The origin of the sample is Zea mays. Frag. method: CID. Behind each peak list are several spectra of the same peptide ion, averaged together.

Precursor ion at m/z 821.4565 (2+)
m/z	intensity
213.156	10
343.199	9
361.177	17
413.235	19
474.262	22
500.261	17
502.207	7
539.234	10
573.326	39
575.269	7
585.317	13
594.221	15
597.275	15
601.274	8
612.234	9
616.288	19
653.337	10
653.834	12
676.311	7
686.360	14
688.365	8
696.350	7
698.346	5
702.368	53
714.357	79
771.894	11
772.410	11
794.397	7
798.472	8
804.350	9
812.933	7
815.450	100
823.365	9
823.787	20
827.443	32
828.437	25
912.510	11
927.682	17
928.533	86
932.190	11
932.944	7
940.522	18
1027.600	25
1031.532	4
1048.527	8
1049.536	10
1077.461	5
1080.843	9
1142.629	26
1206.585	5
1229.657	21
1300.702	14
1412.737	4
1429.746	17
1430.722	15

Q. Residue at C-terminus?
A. Arginine, written R.

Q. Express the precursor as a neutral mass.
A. Applying (m/z − 1.00728) × 2 yields 1640.898 Da.

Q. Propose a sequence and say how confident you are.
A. VIEASDVILEVLDAR
ID confidence: 0.99

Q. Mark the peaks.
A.
y7	815.450
y8	928.533
b7	714.357
y6	702.368
y5	573.326
b8	827.443
y10	1142.629
b8 M+1	828.437
y9	1027.600
y4	474.262
y11	1229.657
b4	413.235
b9	940.522
y3	361.177
y13	1429.746
b5	500.261
b6-H2O	597.275
a7	686.360
y12	1300.702
b2	213.156
b7-H2O	696.350
precursor-NH3^2	812.933